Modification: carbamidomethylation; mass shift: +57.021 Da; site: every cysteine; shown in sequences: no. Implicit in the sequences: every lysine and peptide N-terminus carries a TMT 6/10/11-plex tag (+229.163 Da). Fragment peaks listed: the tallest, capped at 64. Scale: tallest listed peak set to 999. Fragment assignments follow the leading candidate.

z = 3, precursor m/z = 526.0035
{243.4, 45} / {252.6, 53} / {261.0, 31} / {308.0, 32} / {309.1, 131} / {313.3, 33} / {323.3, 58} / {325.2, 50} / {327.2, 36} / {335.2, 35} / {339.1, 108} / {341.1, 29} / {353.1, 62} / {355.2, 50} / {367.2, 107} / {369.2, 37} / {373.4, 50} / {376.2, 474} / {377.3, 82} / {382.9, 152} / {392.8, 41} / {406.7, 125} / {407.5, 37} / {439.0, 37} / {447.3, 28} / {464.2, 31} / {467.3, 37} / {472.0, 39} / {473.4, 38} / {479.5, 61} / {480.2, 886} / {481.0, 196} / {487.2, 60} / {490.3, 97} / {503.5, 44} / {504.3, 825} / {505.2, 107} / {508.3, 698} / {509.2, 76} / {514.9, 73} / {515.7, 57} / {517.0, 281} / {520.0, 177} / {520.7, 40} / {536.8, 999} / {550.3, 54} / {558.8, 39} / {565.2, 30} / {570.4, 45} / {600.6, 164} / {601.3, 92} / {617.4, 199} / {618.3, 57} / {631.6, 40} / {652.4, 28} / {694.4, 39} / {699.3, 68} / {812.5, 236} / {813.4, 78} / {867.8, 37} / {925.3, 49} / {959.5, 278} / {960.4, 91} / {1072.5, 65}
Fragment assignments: 376.2 y1 +K; 504.3 y2 +Q; 252.6 y2++; 617.4 y3 +L; 309.1 y3++; 382.9 y4++ +F; 570.4 b3 +QLV; 699.3 b4 +E; 812.5 b5 +I; 406.7 b5++; 959.5 b6 +F; 480.2 b6++; 1072.5 b7 +L; 536.8 b7++; 487.2 y2-NH3; 520.0 p-H2O+++; 377.3 y1 M+1; 505.2 y2 M+1; 618.3 y3 M+1; 813.4 b5 M+1; 960.4 b6 M+1
Ranking:
  QLVEIFLQK (98%)
PTMs: only the fixed ones | Monoisotopic mass: 1574.9802 Da | Explained intensity: 62% | Bonds covered: 6 of 8 | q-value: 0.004 | Organism: Homo sapiens | Measured neutral mass: 1574.989 Da | Residues the ladder does not order: Q1-V3

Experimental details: The sample is from Homo sapiens. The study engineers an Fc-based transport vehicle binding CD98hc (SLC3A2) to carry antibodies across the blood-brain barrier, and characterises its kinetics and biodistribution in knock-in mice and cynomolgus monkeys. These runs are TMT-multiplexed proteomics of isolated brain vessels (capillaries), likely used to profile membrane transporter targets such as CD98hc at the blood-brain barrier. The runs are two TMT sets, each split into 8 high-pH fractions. The protease used was trypsin. Instrument: Orbitrap Fusion; fragmentation: CID. Fragments were measured at unit resolution, so match them within 0.5 m/z.